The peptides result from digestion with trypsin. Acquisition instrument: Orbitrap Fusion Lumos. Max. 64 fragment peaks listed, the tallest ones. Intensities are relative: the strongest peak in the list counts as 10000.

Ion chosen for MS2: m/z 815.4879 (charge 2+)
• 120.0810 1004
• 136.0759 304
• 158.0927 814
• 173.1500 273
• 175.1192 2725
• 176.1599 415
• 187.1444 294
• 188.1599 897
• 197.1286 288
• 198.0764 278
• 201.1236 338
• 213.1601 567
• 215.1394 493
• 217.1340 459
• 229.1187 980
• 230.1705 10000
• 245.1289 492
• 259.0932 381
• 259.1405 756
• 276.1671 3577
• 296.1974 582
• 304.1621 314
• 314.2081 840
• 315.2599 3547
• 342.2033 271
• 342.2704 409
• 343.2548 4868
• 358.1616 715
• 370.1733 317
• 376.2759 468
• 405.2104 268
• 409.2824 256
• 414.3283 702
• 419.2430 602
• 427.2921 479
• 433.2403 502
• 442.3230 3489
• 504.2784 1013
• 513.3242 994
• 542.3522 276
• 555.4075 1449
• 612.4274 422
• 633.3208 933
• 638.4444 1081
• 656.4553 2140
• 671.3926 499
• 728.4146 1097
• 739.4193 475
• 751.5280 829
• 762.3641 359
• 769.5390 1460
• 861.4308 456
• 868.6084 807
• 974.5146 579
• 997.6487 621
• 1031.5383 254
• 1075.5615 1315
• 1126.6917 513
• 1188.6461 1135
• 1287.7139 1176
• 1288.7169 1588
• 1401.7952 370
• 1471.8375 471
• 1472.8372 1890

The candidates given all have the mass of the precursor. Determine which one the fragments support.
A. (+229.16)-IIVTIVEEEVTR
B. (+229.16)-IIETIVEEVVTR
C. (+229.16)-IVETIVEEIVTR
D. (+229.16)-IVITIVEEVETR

D: (+229.16)-IVITIVEEVETR.

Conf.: 99%
Peak assignments: 158.0927 y1-NH3; 175.1192 y1; 187.1444 int(IT-CO); 197.1286 int(IT-H2O); 201.1236 int(VE-CO); 213.1601 int(VI); 215.1394 int(IT); 229.1187 int(VE); 230.1705 tag ion; 259.0932 int(EE); 259.1405 y2-NH3; 276.1671 y2; 296.1974 int(VIT-H2O); 314.2081 int(VIT); 315.2599 a1; 342.2033 int(IVE); 343.2548 b1; 358.1616 int(VEE); 405.2104 y3; 414.3283 a2; 427.2921 int(VITI); 442.3230 b2; 504.2784 y4; 555.4075 b3; 633.3208 y5; 638.4444 b4-H2O; 656.4553 b4; 751.5280 b5-H2O; 762.3641 y6; 769.5390 b5; 861.4308 y7; 868.6084 b6; 974.5146 y8; 997.6487 b7; 1075.5615 y9; 1126.6917 b8; 1188.6461 y10; 1287.7139 y11; 1288.7169 y11 M+1